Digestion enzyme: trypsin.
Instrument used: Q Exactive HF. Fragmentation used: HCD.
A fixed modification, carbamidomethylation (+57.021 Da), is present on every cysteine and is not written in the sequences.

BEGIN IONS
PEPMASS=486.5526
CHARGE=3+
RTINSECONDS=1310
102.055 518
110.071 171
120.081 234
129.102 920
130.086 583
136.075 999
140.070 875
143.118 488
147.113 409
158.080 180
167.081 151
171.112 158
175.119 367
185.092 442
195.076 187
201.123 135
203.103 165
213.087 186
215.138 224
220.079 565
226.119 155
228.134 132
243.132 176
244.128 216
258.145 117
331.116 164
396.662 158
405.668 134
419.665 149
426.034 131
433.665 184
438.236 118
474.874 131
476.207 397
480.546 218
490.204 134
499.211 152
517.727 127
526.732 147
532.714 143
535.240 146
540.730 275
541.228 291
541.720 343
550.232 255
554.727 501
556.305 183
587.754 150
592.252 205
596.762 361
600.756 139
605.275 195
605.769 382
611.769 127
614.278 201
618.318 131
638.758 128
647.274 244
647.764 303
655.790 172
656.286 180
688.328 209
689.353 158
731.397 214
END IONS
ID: ETGTLESQLEANK + a calcium ion in place of two protons (+37.947 Da) (site open) (confidence 0.35)
Labelled peaks: 102.055 -> a1, 129.102 -> y1-18, 130.086 -> y1-17, 147.113 -> y1, 203.103 -> a2, 213.087 -> b2-18, 244.128 -> y2-17, 480.546 -> p-18(3+), 526.732 -> y9-17(2+), 535.240 -> y9(2+), 556.305 -> y5-18, 605.275 -> y11-18(2+), 605.769 -> y11-17(2+), 614.278 -> y11(2+), 655.790 -> y12-18(2+), 656.286 -> y12-17(2+)